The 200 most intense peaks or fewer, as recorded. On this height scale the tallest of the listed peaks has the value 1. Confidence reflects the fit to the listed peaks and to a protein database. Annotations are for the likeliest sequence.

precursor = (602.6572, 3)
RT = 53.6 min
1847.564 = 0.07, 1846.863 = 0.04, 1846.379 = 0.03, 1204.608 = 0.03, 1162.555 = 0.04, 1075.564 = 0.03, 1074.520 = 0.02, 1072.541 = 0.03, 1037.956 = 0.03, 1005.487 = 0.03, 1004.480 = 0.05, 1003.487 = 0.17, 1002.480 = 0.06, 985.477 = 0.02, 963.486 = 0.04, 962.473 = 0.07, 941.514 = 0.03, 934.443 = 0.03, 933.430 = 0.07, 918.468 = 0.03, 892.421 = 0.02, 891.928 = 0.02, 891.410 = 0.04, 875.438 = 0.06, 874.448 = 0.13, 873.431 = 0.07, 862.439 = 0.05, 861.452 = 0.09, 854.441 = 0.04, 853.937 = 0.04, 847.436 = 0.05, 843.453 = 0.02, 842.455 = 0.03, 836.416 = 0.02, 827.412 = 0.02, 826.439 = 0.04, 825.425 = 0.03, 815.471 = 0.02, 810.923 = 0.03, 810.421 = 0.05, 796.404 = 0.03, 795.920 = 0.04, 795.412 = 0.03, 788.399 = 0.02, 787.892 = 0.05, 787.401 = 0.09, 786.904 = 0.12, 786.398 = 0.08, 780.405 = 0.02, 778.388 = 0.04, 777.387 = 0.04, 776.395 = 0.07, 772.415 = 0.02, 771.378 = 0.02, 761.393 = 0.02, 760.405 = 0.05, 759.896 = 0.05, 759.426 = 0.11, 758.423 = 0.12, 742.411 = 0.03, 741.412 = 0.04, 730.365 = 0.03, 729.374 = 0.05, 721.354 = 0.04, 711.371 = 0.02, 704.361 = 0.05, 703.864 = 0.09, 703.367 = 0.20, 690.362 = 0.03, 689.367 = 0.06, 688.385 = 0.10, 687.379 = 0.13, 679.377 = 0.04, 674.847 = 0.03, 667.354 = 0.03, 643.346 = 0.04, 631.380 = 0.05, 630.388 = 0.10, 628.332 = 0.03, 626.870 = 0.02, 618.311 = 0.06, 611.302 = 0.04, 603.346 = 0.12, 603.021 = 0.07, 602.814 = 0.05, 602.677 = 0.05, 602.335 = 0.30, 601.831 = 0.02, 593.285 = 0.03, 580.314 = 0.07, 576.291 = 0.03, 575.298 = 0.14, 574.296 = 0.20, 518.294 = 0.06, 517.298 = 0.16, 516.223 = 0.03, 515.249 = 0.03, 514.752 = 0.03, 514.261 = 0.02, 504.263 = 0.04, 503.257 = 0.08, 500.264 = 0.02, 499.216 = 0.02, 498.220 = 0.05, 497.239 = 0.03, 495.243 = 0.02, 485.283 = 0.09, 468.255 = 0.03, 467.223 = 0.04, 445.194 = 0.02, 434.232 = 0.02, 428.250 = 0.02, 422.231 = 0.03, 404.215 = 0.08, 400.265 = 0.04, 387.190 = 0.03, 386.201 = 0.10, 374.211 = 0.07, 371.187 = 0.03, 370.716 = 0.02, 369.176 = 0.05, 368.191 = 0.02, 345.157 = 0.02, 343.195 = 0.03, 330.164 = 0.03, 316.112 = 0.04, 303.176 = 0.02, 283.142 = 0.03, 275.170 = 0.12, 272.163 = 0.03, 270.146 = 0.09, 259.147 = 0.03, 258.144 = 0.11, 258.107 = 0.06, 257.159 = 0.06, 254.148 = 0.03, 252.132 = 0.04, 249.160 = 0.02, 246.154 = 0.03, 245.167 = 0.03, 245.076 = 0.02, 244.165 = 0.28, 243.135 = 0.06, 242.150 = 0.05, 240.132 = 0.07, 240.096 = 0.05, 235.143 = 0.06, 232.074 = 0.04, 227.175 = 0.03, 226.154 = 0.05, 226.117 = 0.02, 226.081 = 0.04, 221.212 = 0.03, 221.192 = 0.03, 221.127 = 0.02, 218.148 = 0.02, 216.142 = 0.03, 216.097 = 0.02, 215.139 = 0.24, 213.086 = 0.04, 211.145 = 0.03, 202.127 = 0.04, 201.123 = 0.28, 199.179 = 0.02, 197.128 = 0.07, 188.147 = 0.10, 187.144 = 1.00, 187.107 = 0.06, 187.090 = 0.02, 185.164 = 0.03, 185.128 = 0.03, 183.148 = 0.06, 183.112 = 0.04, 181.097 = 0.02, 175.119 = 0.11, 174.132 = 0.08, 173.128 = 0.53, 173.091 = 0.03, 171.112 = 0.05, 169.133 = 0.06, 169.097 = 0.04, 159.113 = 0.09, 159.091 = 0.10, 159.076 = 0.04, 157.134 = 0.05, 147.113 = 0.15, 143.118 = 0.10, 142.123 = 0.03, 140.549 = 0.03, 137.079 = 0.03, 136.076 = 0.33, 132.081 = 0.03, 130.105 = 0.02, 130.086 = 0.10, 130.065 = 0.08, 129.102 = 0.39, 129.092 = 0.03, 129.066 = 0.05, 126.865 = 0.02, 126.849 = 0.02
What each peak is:
129.102 y1-H2O
130.086 y1-NH3
130.105 y1-H2O+i
136.076 Imm-Y
137.079 Imm-Y+i
147.113 y1
159.113 a2
169.097 b2-H2O
187.107 b2
226.154 y2-H2O
244.165 y2
245.167 y2+i
270.146 b3-H2O
618.311 y10^2
674.847 y11^2
703.367 y12^2
703.864 y12^2+i
704.361 y12^2+2i
759.896 y13^2
810.421 y14^2
810.923 y14^2+i
847.436 b8-H2O
853.937 y15^2
854.441 y15^2+i
941.514 y8
1072.541 y9
1162.555 b11-NH3
Best match: VSTLGLYMEANRQVPK [0.99]
Modified residues: none; Error: -0.4 ppm; Explained intensity: 19%; Bonds covered: 10 of 15; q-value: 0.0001; Species: Homo sapiens; Order not fixed by the main ion series: E9-V14

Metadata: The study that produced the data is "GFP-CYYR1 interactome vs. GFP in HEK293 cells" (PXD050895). Organism of origin: Homo sapiens. Recorded for this sample: strain: HEK293; material: cell lysate; extract: GFP-Trap affinity pull-down. Peptides were generated by digestion with trypsin. Precursors were fragmented using HCD; instrument: Q Exactive HF-X.